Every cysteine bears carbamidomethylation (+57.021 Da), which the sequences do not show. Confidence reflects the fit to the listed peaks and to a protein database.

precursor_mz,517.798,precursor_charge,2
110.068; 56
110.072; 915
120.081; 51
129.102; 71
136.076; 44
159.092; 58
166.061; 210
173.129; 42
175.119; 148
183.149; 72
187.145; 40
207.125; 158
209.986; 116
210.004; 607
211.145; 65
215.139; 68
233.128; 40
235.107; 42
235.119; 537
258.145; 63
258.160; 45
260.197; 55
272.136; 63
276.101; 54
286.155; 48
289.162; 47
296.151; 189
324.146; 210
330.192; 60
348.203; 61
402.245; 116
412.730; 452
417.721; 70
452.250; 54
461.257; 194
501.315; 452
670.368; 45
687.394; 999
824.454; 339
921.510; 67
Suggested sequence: IPHWVLNR 99%
Modifications: none
Calculated monoisotopic mass: 1033.5821 Da
Matched intensity: 76%
Bond coverage: 7 of 7
Residues the ladder does not order: none
Fragment assignments: y5 687.394, imm. H 110.072, int. PH 235.119, y6^2+ 412.730, y4 501.315, y6 824.454, int. HW 324.146, y7^2+ 461.257, int. HW-CO 296.151, int. PH-CO 207.125, y1 175.119, y3 402.245, a2 183.149, y7 921.510, b2 211.145, y2-NH3 272.136, b3 348.203, b3-H2O 330.192, imm. W 159.092, int. WV 286.155, y2 289.162, y5-NH3 670.368, int. WV-CO 258.160

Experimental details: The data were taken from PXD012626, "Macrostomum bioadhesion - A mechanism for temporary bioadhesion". Organism: Macrostomum lignano. Conditions of this sample: strain: DV1. Proteins were cut into peptides with trypsin. Tandem mass spectra were obtained on Q Exactive by means of HCD fragmentation.